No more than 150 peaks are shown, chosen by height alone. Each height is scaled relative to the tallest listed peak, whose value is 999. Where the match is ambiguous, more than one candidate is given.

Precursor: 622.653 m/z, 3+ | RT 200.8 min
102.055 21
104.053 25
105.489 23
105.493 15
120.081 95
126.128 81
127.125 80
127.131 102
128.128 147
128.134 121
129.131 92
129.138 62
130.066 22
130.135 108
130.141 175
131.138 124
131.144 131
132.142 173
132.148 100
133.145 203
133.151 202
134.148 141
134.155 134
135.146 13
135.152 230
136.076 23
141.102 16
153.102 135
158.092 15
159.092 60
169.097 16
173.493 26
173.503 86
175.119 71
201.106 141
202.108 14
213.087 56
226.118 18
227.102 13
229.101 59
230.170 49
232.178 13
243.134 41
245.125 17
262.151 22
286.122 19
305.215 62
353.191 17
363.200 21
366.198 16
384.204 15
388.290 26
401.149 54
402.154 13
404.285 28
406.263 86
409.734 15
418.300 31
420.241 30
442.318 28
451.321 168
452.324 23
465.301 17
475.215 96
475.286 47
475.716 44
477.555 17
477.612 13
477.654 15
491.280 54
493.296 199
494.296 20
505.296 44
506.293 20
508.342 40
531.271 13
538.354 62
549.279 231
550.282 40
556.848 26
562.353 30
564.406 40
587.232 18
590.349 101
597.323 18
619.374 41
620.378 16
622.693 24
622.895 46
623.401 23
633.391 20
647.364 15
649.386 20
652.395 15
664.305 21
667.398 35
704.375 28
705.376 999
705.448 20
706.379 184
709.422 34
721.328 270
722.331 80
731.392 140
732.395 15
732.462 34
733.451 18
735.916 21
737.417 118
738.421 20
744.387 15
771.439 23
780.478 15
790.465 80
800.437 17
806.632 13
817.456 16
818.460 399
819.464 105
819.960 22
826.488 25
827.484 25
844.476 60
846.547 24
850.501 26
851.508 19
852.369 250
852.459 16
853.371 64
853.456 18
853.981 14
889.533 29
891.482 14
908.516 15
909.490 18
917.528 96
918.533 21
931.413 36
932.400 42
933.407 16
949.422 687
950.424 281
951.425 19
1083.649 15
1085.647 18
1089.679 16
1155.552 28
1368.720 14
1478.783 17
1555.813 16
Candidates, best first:
* [TMTpro]-TSPDLVPMGDWTSR - very high, 99%
Modifications: a TMTpro tag on the N-terminus
Molecular formula: C75[13C]7H129N19[15N]2O26S
Intensity explained: 75%
Backbone bonds with an ion: 13 of 13
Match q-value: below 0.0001
Species: Mus musculus
Measured neutral mass: 1864.937 Da
Stretches of unproven order: none
Peak labels:
ion	m/z
immonium M	104.053
reporter ion	126.128
reporter ion	127.125
reporter ion	127.131
reporter ion	128.128
reporter ion	128.134
reporter ion	129.131
reporter ion	129.138
reporter ion	130.135
reporter ion	130.141
reporter ion	131.138
reporter ion	131.144
reporter ion	132.142
reporter ion	132.148
reporter ion	133.145
reporter ion	133.151
reporter ion	134.148
reporter ion	134.155
reporter ion	135.146
reporter ion	135.152
y1-NH3	158.092
immonium W	159.092
y1	175.119
internal PM-CO	201.106
internal PM-CO isotope	202.108
internal PD	213.087
internal PM	229.101
y2-NH3	245.125
y2	262.151
internal PMG	286.122
intact tag	305.215
y3	363.200
internal PMGD	401.149
internal PMGD isotope	402.154
b1	406.263
a2	465.301
y8++	475.215
b2-H2O	475.286
y8++ isotope	475.716
b2	493.296
b2 isotope	494.296
y4-H2O	531.271
y4	549.279
y4 isotope	550.282
a3	562.353
internal PMGDW	587.232
b3	590.349
y5	664.305
b4	705.376
b4 isotope	706.379
y6	721.328
y6 isotope	722.331
a5	790.465
b5	818.460
b5 isotope	819.464
y7	852.369
y7 isotope	853.371
a6	889.533
b6	917.528
b6 isotope	918.533
y8-H2O	931.413
y8-NH3	932.400
y8-NH3 isotope	933.407
y8	949.422
y8 isotope	950.424
y8 2nd isotope	951.425
Looks chimeric with: [TMTpro]-SNILLLGPTGSGK[TMTpro], 3+, precursor 622.38. Ions: y1 451.321, b2 506.293, y2 508.342, b3 619.374, y4 652.395, b4 732.462, y6 850.501

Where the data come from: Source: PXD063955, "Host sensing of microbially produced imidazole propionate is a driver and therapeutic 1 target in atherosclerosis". The biological source of the sample is Mus musculus. Proteins were cut into peptides with trypsin. Instrument: Orbitrap Fusion; fragmentation: HCD.